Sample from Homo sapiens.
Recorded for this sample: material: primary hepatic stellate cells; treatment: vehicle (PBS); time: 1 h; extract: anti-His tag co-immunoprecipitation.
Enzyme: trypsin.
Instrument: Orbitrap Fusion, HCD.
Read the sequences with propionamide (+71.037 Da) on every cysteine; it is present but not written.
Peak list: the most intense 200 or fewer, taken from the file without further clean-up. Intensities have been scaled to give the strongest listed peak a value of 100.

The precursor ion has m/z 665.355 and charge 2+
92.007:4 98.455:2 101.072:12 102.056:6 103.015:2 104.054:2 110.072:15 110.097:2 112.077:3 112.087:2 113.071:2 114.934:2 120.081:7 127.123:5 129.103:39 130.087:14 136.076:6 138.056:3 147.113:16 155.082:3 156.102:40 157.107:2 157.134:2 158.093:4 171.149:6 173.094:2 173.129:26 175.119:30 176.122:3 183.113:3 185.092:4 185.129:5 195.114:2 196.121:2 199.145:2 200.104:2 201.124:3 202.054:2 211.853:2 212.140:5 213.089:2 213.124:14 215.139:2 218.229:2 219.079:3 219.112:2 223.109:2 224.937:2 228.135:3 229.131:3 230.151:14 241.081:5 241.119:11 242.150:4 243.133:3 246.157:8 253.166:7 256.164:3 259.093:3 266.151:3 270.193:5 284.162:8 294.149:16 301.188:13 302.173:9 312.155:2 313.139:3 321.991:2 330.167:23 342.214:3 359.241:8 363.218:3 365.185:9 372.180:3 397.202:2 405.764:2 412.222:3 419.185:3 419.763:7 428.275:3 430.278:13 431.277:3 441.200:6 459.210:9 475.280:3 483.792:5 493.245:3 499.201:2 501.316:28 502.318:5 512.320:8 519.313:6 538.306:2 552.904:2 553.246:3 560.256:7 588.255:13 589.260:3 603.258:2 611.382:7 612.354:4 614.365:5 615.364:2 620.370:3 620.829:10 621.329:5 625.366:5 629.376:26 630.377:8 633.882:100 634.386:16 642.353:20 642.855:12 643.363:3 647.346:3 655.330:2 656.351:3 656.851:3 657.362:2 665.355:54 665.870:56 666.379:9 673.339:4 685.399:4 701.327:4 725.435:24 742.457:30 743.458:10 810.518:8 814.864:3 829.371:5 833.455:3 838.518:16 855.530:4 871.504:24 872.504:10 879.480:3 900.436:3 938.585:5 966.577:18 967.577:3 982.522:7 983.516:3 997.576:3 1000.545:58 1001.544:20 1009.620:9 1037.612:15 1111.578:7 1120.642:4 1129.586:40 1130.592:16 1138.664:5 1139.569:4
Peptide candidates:
#1 K(+72.02)EEELQAALAR 75%
Neutral mass: 1328.695 Da
Assigned peaks: y1 (175.119), y2 (246.157), y3 (359.241), y4 (430.278), y5 (501.316), y6 (629.376), y7 (742.457), y8 (871.504), y9 (1000.545), y10 (1129.586), b2 (330.167), b3 (459.210), b4 (588.255), b7 (900.436), y1-NH3 (158.093), y2-NH3 (229.131), y3-NH3 (342.214), y7-NH3 (725.435), y7-NH3²⁺ (363.218), y10-H2O (1111.578), b2-H2O (312.155), b2-NH3 (313.139), b3-H2O (441.200), a1 (173.129), a2 (302.173), a4 (560.256), parent-H2O²⁺ (656.351), parent²⁺ (665.355), internal-AAL (256.164), internal-EEL (372.180), imm Q (101.072), imm E (102.056), imm R-NH3 (112.087), y1 isotope (176.122), y4 isotope (431.277), y5 isotope (502.318), b4 isotope (589.260), y6 isotope (630.377), parent-H2O²⁺ isotope (656.851), y7 isotope (743.458), y8 isotope (872.504), y9 isotope (1001.544), y10 isotope (1130.592)